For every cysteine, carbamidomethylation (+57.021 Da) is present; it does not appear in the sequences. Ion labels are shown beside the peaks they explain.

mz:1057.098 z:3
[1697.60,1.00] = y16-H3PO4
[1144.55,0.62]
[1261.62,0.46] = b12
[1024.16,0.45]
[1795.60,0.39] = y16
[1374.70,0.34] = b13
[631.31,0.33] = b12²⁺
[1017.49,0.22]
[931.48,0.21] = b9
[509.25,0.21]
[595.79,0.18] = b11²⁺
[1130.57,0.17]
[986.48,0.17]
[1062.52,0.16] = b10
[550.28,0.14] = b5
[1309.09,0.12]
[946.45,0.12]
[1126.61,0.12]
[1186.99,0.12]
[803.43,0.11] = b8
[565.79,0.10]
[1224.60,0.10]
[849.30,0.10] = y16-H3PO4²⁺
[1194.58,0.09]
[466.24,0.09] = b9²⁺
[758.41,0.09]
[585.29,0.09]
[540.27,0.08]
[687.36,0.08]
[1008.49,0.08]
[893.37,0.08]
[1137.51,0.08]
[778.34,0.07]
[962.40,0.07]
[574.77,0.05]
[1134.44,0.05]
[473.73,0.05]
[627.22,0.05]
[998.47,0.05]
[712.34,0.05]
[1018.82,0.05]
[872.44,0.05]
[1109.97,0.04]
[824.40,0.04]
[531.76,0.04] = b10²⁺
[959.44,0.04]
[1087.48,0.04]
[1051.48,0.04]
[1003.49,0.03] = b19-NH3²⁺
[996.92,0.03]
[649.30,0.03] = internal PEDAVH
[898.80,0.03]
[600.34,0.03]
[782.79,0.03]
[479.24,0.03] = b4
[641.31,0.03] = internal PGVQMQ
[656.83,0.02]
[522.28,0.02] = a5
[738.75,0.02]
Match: MLPHAPGVQMQAIPEDAVHEDS(+79.97)GDEDGED (0.90)
Mods: phosphorylation on S22; Chemical formula: C127H194N35O54PS2; Theoretical neutral mass: 3168.2689 Da; Protein: Histone deacetylase 2 (HDAC2, Q92769); Residues: 373-401; Neutral mass: 3168.272 Da; Cleavage: one end was not made by the enzyme; Order taken from the database: M1-H4, P6-V8, P14-D29

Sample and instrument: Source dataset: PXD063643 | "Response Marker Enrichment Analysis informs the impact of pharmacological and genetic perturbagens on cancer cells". Species sampled: Homo sapiens. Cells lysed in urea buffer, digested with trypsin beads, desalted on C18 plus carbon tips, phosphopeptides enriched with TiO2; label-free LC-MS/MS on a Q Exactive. Sample conditions: strain: P31/FUJ; material: acute myeloid leukaemia cell line cells; health: acute myeloid leukaemia; treatment: cytarabine; dose: 2 µM; time: 2 h; extract: phosphopeptide enrichment (TiO2). The proteins were cleaved with trypsin. Mass spectrometer used: Q Exactive.